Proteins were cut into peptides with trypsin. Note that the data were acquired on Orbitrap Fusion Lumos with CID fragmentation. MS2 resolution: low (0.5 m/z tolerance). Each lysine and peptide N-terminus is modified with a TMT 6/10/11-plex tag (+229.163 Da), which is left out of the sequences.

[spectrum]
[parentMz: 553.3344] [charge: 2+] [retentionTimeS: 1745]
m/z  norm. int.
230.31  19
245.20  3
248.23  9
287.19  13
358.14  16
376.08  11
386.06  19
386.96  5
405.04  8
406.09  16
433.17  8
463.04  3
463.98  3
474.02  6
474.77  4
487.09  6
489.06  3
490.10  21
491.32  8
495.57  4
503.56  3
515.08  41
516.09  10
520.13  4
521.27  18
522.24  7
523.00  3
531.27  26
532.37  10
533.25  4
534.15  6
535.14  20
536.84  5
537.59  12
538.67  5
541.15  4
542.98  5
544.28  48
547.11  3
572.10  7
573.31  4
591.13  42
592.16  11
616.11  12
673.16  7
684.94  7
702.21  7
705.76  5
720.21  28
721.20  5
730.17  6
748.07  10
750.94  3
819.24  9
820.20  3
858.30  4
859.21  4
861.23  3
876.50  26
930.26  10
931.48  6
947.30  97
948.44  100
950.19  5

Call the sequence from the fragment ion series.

The precursor is at m/z 553.3344, its charge is 2+, and its neutral mass is 1104.654 Da.

Beginning at water plus a proton (19.018), read the y ions from the C-terminus:
y1 376.08: +357.06 = K(+229.16)
y2 433.17: +57.09 = G
y3 490.10: +56.93 = G
y4 591.13: +101.03 = T
y5 720.21: +129.08 = E
y6 819.24: +99.03 = V
From the end of the y ladder to the whole peptide (MH+): 286.42 = G with the terminal +229.16

b ladder from the N-terminus, baseline proton = 1.007:
b 386.06: +385.05 = possibly R, or G + V, after taking off the terminal +229.16 (order not shown)
b 515.08: +129.02 = E
b 616.11: +101.03 = T
b 673.16: +57.05 = G
b 730.17: +57.01 = G
Going from the last b ion to the whole peptide (MH+ minus water): 357.48 = K(+229.16)

Matched peptide: GVETGGK. Calculated mass: 1104.654 Da.

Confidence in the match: very high, 99%
Peak annotations:
287.19  y4-18^2 or b1
358.14  a2 or y1-18
376.08  y1
386.06  b2
386.96  b2 13C
433.17  y2
487.09  a3
490.10  y3
515.08  b3
516.09  b3 13C
544.28  precursor-18^2
591.13  y4
592.16  y4 13C
616.11  b4
673.16  b5
720.21  y5
721.20  y5 13C
730.17  b6
819.24  y6
820.20  y6 13C